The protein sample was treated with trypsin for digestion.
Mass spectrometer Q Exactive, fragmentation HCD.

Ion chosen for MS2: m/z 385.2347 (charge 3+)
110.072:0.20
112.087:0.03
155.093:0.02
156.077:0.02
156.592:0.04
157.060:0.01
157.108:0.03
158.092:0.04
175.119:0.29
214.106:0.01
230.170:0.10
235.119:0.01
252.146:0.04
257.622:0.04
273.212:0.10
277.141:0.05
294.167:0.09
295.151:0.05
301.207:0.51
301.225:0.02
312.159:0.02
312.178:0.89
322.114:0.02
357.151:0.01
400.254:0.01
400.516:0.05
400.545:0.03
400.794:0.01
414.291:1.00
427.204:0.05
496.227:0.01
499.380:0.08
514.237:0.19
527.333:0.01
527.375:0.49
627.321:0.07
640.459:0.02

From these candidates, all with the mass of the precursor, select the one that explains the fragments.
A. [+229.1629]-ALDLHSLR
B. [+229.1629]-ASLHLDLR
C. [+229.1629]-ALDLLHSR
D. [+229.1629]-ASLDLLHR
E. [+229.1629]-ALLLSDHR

[+229.1629]-ALLLSDHR, candidate E. Matched b and y ion counts: 3 for A, 2 for B, 3 for C, 4 for D and 12 for E.

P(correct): 99%
Peak annotations:
414.291 → b2
312.178 → y2
301.207 → b1
527.375 → b3
175.119 → y1
110.072 → imm H
514.237 → y4
230.170 → cleaved tag
273.212 → a1
294.167 → y2-H2O
499.380 → a3
627.321 → y5
295.151 → y2-NH3
427.204 → y3
156.592 → y2^2+
257.622 → y4^2+
158.092 → y1-NH3
112.087 → imm R-NH3
157.108 → y1-H2O
640.459 → b4
214.106 → y3^2+
496.227 → y4-H2O